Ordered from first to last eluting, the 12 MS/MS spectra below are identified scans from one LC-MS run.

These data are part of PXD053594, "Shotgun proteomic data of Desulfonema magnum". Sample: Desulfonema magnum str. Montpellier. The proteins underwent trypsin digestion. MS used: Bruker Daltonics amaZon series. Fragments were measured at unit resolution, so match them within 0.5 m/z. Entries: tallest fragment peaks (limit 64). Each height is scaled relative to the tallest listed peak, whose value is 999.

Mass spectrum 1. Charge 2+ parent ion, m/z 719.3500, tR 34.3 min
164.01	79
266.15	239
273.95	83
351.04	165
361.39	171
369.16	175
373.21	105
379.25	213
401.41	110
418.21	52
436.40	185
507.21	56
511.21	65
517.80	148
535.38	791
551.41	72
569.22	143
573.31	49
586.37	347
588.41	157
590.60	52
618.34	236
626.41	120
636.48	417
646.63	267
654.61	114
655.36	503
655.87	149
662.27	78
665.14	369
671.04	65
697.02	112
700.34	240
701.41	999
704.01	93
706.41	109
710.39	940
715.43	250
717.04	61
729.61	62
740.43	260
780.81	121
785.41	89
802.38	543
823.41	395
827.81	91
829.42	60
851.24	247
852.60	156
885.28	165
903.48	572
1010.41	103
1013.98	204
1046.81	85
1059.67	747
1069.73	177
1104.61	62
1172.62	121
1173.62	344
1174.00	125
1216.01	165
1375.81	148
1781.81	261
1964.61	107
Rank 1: AGHLGVTSEC(cam)GPPR
Est. probability: 99%
Share of listed intensity explained: 52% | From protein: Methylenetetrahydrofolate reductase (dnm_033650, A0A975BKY2) | Residues the ladder does not order: A1-G2, C10-G11, P12-R14
Fragment assignments:
y(3) +PPR: 369.16
y(5) +C(cam)G: 586.37
y(6) +E: 715.43
y(7) +S: 802.38
y(8) +T: 903.48
y(10) +GV: 1059.67
y(11) +L: 1172.62
y(12)^2 +H: 655.36
b(3) +AGH: 266.15
b(4) +L: 379.25
b(5) +G: 436.40
b(6) +V: 535.38
b(7) +T: 636.48
b(9) +SE: 852.60
b(11) +C(cam)G: 1069.73
y(5)-17: 569.22
y(7)-17: 785.41
y(12)-18^2: 646.63
b(4)-18: 361.39
b(5)-18: 418.21
b(7)-18: 618.34
precursor-18^2: 710.39

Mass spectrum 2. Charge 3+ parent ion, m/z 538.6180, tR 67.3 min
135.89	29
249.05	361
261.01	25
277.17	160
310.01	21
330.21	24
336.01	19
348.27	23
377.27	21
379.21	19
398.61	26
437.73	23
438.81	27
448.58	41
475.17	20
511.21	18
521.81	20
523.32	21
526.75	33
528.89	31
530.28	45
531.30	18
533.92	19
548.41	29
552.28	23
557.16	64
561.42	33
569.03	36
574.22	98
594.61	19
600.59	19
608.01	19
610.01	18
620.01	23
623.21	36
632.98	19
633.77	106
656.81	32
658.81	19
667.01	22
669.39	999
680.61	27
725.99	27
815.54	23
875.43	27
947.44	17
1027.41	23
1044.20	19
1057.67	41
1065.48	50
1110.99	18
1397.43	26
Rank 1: YIAYEVGEDAVKEK
Est. probability: 99%
Share of listed intensity explained: 63% | From protein: Uncharacterized protein (dnm_085790, A0A975BWI1) | Residues the ladder does not order: Y1-I2, E5-V6, E8-D9, A10-K14
Fragment assignments:
y(5): 574.22
y(8) +GED: 875.43
y(10)^2 +EV: 552.28
y(11)^2 +Y: 633.77
y(12)^2 +A: 669.39
b(2) +YI: 277.17
b(3) +A: 348.27
b(4) +Y: 511.21
b(7)^2 +EVG: 398.61
b(3)-18: 330.21
a(2): 249.05

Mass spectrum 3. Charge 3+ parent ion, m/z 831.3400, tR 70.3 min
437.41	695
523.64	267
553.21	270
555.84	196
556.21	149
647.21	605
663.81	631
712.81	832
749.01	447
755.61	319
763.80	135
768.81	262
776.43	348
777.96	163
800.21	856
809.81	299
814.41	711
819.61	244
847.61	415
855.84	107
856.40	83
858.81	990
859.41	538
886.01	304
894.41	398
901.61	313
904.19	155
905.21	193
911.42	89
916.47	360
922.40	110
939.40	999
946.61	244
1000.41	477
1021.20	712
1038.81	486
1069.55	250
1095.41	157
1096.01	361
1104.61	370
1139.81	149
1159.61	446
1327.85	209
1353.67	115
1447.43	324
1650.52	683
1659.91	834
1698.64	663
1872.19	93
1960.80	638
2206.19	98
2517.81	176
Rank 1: THNVPDVMDTENAEYDEDNQR
Est. probability: 99%
Share of listed intensity explained: 40% | From protein: Redox complex linked to DsrAB, iron-sulfur binding subunit (dsrO, A0A975GKP3) | Residues the ladder does not order: T1-V4, P5-M8, D9-T10, E11-N12
Fragment assignments:
y(6): 776.43
y(7) +Y: 939.40
y(13)^2: 800.21
y(17)^2: 1021.20
b(8): 894.41
b(10)^2 +DT: 555.84
b(12) +EN: 1353.67
b(13)^2 +A: 712.81
b(15)^2 +EY: 858.81
b(16)^2 +D: 916.47
b(17) +E: 1960.80
b(18)^2 +D: 1038.81
b(19)^2 +N: 1095.41
b(20)^2 +Q: 1159.61
y(7)-17: 922.40
y(14)-18^2: 856.40
b(14)-17^2 or b(14)-18^2: 768.81

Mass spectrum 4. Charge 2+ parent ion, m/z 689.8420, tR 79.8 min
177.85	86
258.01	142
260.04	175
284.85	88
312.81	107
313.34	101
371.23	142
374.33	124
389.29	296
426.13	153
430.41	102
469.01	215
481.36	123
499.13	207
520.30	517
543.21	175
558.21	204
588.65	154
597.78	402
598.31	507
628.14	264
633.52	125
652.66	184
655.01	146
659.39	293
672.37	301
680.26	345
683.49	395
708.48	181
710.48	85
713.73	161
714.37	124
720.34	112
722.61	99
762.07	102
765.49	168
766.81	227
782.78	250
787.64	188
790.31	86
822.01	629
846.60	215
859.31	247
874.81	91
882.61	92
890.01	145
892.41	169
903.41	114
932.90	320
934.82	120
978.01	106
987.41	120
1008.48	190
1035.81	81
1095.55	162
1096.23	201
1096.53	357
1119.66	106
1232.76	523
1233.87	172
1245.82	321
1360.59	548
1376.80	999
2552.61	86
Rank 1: LAVSGAC(cam)EAMEIK
Est. probability: 99%
Share of listed intensity explained: 24% | From protein: Uncharacterized protein (dnm_087910, A0A975BWC2) | Residues the ladder does not order: G5-C7, E8-A9
Fragment assignments:
y(3) +EIK: 389.29
y(4) +M: 520.30
y(6) +EA: 720.34
y(9) +GAC(cam): 1008.48
y(10) +S: 1095.55
y(11)^2 +V: 597.78
y(12)^2 +A: 633.52
b(4): 371.23
b(7) +GAC(cam): 659.39
b(9) +EA: 859.31
b(11) +ME: 1119.66
b(12) +I: 1232.76
b(6)-18: 481.36
b(12) M+1: 1233.87

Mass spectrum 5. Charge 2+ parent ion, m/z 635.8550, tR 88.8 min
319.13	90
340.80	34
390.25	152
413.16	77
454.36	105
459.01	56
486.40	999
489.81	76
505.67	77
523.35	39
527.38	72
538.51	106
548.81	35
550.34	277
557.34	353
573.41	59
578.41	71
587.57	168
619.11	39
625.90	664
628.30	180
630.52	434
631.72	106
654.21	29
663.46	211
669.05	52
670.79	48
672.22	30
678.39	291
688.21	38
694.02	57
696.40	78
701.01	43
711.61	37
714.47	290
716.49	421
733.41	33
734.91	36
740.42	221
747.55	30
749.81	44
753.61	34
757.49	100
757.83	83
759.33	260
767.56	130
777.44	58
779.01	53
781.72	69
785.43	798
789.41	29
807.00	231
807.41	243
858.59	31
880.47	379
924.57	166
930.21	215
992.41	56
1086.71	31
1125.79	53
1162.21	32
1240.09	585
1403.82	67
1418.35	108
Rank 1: ALDLTEAAPIEK
Est. probability: 98%
Share of listed intensity explained: 33% | Residues the ladder does not order: A1-L2, D3-L4, P9-K12
Fragment assignments:
y(4): 486.40
y(5) +A: 557.34
y(6) +A: 628.30
y(7) +E: 757.49
y(8) +T: 858.59
y(10) +DL: 1086.71
b(4): 413.16
b(7) +TEA: 714.47
b(8) +A: 785.43
y(7)-17: 740.42
b(7)-18: 696.40
b(8)-18: 767.56

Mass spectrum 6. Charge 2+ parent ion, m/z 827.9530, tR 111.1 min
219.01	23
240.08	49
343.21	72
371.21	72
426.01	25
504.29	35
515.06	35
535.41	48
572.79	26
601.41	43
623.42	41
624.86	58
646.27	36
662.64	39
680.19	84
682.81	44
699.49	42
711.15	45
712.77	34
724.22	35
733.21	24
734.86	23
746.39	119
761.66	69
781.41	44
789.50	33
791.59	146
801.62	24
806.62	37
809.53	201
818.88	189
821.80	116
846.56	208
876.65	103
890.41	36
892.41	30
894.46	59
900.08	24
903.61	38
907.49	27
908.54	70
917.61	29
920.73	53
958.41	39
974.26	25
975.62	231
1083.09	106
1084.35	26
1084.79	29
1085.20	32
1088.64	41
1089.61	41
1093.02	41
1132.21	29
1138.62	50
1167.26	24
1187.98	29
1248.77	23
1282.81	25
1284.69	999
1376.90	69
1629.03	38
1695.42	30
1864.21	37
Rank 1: LSGLPVLEPSSVEEAK
Est. probability: 90%
Share of listed intensity explained: 52% | From protein: Indolepyruvate oxidoreductase subunit IorA (iorA2, A0A975BQ53) | Residues the ladder does not order: L1-G3, P5-V6, P9-K16
Fragment assignments:
y(8): 846.56
y(10) +LE: 1088.64
y(12) +PV: 1284.69
y(13)^2 +L: 699.49
b(4): 371.21
b(7) +PVL: 680.19
b(8) +E: 809.53
y(9)-17: 958.41
b(3)-18: 240.08
b(8)-18: 791.59
a(4): 343.21
y(9) or b(10)-18: 975.62
precursor-18^2: 818.88

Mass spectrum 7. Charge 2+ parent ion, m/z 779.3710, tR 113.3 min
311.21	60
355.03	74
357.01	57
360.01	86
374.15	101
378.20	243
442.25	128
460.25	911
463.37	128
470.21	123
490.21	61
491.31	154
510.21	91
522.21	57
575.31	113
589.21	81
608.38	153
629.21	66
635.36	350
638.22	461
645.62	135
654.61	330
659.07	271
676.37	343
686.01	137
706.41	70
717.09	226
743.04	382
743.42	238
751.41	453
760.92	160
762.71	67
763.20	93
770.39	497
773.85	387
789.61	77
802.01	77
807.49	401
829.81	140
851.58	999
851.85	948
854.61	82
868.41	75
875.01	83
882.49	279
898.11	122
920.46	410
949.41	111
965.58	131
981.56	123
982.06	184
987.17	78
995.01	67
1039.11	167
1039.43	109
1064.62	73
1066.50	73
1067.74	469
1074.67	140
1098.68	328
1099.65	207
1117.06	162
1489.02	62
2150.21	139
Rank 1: (pyro)-QEHLFLMTDPTDK
Est. probability: 99%
Share of listed intensity explained: 42% | From protein: Double Cache domain-containing protein (dnm_018720, A0A975GLK2) | Residues the ladder does not order: Q1-H3, P10-D12
Fragment assignments:
y(4): 460.25
y(5) +D: 575.31
y(6) +T: 676.37
y(7) +M: 807.49
y(8) +L: 920.46
y(9) +F: 1067.74
b(3) +(pyro)-QEH: 378.20
b(4) +L: 491.31
b(5) +F: 638.22
b(6) +L: 751.41
b(7) +M: 882.49
b(9) +TD: 1098.68
b(12)^2 +PTD: 706.41
y(4)-18: 442.25
b(8)-18: 965.58
a(4): 463.37
precursor-18^2: 770.39
b(9) M+1: 1099.65

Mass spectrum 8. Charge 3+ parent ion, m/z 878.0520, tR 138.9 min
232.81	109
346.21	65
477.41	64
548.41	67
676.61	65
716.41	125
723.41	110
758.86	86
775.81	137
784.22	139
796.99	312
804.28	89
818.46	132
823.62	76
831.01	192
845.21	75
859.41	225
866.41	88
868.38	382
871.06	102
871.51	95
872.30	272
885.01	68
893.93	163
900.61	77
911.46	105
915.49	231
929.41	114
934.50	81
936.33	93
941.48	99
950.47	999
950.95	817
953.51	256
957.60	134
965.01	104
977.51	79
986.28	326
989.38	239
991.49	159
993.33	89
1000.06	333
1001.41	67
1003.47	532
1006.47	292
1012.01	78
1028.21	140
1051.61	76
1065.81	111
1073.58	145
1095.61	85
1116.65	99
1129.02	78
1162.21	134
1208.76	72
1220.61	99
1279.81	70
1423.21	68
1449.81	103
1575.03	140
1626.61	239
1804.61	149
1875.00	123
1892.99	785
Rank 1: ADTAQFVDSAGGDPIAYNVLDSDYK
Est. probability: 90%
Share of listed intensity explained: 44% | From protein: Cadherin domain-containing protein, DUF4347 (dnm_038860, A0A975BLU0) | Residues the ladder does not order: A1-Q5, D8-A10, G11-A16, N18-V19, D21-D23, Y24-K25
Fragment assignments:
y(8): 953.51
y(8)^2: 477.41
y(9) +Y: 1116.65
y(15): 1626.61
y(18)^2 +DSA: 950.47
y(19)^2 +V: 1000.06
y(20)^2 +F: 1073.58
b(10): 1006.47
b(16)^2: 758.86
b(19) +YNV: 1892.99
b(20)^2 +L: 1003.47
b(23)^2 +DSD: 1162.21
y(8)-17: 936.33
y(18)-18^2: 941.48
b(7)-17: 716.41
b(10)-17: 989.38
b(22)-18^2: 1095.61
b(15)^2 or y(6)-17: 723.41
precursor-18^3: 872.30

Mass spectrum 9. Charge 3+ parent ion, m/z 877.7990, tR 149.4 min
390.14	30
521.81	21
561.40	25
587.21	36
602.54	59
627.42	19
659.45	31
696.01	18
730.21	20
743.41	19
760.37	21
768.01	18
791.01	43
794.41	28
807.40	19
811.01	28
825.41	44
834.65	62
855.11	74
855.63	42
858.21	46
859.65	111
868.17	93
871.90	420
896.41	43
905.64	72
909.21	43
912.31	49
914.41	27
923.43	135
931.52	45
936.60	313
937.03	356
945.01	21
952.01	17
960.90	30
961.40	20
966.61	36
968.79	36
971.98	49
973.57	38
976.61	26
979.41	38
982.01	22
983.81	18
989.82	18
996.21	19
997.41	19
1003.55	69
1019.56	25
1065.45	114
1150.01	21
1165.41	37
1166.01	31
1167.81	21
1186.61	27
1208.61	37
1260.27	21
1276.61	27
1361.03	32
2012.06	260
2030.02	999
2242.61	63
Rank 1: FIEIVGTYNPLLDPAEVSLKQER
Est. probability: 90%
Share of listed intensity explained: 59% | From protein: Small ribosomal subunit protein bS16 (rpsP, A0A975GN41) | Residues the ladder does not order: F1-I2, T7-Y8, N9-L12, D13-E16, V17-R23
Fragment assignments:
y(7): 859.65
y(15)^2: 855.11
y(18) +GTY: 2030.02
y(19)^2 +V: 1065.45
y(21)^2 +EI: 1186.61
b(3) +FIE: 390.14
b(5) +IV: 602.54
b(6) +G: 659.45
b(8) +TY: 923.43
b(12): 1361.03
y(18)-18: 2012.06
b(8)-18: 905.64
b(9)-18: 1019.56
y(16)^2 or b(17)^2: 936.60
precursor-18^3: 871.90

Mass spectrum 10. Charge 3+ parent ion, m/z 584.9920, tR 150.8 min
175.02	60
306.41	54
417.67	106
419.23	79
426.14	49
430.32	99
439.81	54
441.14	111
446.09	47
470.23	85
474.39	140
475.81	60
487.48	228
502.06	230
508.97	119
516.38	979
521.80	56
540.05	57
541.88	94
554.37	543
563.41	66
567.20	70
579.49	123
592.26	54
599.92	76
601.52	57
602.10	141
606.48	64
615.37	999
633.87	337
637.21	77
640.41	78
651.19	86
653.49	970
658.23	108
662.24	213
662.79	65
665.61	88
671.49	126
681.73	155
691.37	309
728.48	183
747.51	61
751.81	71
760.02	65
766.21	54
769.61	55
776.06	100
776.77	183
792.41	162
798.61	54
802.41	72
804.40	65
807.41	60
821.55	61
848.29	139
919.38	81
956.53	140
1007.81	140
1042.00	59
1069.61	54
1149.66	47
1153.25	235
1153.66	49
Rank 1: YAGVSQEALYAIGGILK
Est. probability: 90%
Share of listed intensity explained: 29% | From protein: Glutamine synthetase (glnA, A0A975GRT3) | Residues the ladder does not order: Y1-A2, G3-Q6, E7-A8, G14-I15, L16-K17
Fragment assignments:
y(4): 430.32
y(5) +G: 487.48
y(7) +AI: 671.49
y(8)^2 +Y: 417.67
y(9)^2 +L: 474.39
y(15)^2: 760.02
b(6): 606.48
b(9) +EAL: 919.38
b(10)^2 +Y: 541.88
b(11) +A: 1153.66
b(12)^2 +I: 633.87
b(13)^2 +G: 662.24
b(15)^2 +GI: 747.51
y(7)-18 or b(13)-18^2: 653.49
y(13)^2 or b(14)-18^2: 681.73

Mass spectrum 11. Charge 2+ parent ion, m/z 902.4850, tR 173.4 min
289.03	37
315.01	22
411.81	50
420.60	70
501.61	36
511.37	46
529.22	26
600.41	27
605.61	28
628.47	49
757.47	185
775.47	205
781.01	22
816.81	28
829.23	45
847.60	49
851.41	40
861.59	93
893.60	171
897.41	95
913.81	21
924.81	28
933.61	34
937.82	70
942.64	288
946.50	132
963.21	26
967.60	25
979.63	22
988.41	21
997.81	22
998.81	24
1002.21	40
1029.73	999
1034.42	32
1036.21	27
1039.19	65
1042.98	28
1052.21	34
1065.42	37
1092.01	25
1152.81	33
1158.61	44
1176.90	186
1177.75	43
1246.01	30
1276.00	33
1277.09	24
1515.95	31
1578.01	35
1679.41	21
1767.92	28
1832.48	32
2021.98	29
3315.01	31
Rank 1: TNVTLVFSPLQALMAAK
Est. probability: 90%
Share of listed intensity explained: 61% | From protein: Probable transaldolase (tal, A0A975BLU4) | Residues the ladder does not order: T1-L5, P9-M14, A15-K17
Fragment assignments:
y(3) +AAK: 289.03
y(9): 942.64
y(10) +S: 1029.73
y(11) +F: 1176.90
y(12) +V: 1276.00
b(5): 529.22
b(6) +V: 628.47
b(7) +F: 775.47
b(14): 1515.95
y(11)-18: 1158.61
b(5)-18: 511.37
b(7)-18: 757.47
a(6): 600.41
precursor-18^2: 893.60
y(11) M+1: 1177.75
y(12) M+1: 1277.09

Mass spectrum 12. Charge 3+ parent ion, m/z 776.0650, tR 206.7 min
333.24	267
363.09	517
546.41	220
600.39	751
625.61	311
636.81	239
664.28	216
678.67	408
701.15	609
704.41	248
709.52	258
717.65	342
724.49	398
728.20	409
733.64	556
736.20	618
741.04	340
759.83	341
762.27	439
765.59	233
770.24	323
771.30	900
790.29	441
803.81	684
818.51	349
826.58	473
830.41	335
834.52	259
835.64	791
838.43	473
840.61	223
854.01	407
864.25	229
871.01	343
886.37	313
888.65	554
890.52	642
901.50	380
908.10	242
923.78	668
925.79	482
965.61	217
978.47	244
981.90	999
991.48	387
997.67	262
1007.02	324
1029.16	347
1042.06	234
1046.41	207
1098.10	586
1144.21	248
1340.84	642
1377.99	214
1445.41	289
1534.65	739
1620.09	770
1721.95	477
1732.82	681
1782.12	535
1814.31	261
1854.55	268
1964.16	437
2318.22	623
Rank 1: TNFLAGSGINSSFAVHQDFTGR
Est. probability: 90%
Share of listed intensity explained: 20% | From protein: Ketol-acid reductoisomerase (ilvC, A0A975GLE7) | Residues the ladder does not order: T1-N2, G6-S7, N10-D18, T20-R22
Fragment assignments:
y(3) +TGR: 333.24
y(13)^2: 733.64
y(14)^2 +I: 790.29
y(15)^2 +G: 818.51
y(15)^3: 546.41
y(17)^2 +GS: 890.52
y(18)^2 +A: 925.79
y(19) +L: 1964.16
y(20)^3 +F: 704.41
b(3) +TNF: 363.09
b(18)^2: 923.78
b(19)^2 +F: 997.67
precursor-18^3: 770.24